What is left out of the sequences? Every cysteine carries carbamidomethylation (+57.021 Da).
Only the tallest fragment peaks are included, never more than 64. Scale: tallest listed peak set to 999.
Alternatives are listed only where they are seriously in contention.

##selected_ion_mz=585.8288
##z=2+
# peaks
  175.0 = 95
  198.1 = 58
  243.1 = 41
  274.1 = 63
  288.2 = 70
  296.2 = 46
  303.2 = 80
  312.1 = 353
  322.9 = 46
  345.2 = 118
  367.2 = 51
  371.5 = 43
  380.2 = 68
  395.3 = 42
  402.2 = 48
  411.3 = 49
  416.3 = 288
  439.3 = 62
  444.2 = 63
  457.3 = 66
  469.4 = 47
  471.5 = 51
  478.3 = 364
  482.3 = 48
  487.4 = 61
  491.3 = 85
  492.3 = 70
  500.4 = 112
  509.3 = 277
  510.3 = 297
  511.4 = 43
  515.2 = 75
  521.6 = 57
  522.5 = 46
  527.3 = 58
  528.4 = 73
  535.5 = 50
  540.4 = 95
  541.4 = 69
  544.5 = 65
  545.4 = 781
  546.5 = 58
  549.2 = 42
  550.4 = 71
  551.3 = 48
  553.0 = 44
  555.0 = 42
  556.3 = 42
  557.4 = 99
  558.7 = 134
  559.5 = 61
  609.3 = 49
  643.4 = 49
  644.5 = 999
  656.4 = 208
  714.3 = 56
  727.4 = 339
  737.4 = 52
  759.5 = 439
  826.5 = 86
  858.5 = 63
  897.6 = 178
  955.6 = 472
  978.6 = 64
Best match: QSPVDVELKR - very strong
PTMs: none
Calculated mass: 1169.6404 Da
Error: +2.2 ppm
Neutral mass: 1169.643 Da
Peak labels:
* 175.0 = y1 +R
* 303.2 = y2 +K
* 416.3 = y3 +L
* 545.4 = y4 +E
* 644.5 = y5 +V
* 759.5 = y6 +D
* 380.2 = y6++
* 858.5 = y7 +V
* 955.6 = y8 +P
* 478.3 = y8++
* 528.4 = y4-NH3
* 198.1 = b2-H2O
* 296.2 = b3-NH3
* 395.3 = b4-NH3
* 509.3 = b5-H2O
* 510.3 = b5-NH3
* 609.3 = b6-NH3
* 737.4 = b7-H2O
* 978.6 = b9-H2O
* 727.4 = a7
* 511.4 = b5-NH3 13C
* 546.5 = y4 13C

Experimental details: The study's record names Mus musculus and Rattus norvegicus. Recorded for this sample: material: brain membrane fraction; treatment: affinity purification with anti-NRX1A; method: Orbitrap Elite, CID top10. Proteins were proteolysed with trypsin. Fragments were measured at unit resolution, so match them within 0.5 m/z.